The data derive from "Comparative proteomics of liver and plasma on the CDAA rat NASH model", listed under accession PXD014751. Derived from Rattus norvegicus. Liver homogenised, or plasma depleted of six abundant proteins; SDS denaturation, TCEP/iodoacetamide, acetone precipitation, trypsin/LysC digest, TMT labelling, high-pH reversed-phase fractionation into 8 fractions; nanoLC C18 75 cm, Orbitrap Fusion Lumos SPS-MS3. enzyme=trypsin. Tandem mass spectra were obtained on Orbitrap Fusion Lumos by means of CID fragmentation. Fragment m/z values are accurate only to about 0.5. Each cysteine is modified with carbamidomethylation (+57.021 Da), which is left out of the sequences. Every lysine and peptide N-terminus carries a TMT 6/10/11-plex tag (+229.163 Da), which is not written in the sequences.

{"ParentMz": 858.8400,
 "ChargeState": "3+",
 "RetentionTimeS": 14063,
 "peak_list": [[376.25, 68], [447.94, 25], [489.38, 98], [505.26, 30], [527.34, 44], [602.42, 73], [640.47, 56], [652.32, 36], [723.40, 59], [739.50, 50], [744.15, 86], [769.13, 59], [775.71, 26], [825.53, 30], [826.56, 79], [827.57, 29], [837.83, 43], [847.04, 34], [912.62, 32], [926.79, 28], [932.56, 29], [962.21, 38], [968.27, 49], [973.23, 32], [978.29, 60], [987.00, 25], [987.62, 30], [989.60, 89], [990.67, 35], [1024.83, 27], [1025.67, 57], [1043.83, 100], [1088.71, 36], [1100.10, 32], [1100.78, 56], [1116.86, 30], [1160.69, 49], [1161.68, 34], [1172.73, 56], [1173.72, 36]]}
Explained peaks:
ion	m/z
y1	376.25
y2	489.38
y3	602.42
y4	739.50
y5	826.56
y6	989.60
y7	1088.71
y11++	775.71
y15++	968.27
y16++	1024.83
y18++	1116.86
b3	527.34
b4	640.47
b6	825.53
b7	912.62
b8	1025.67
b9	1172.73
b12++	744.15
b16++	987.00
b17++	1043.83
b18++	1100.10
y5 isotope	827.57
y6 isotope	990.67
b9 isotope	1173.72
Shortlist:
#1 LALIGQSLFGQEVYSHLLK	99%
Chemical formula: C115[13C]8H198N26[15N]2O31
Calculated monoisotopic mass: 2573.4987 Da
Error: -0.2 ppm
Explained intensity: 66%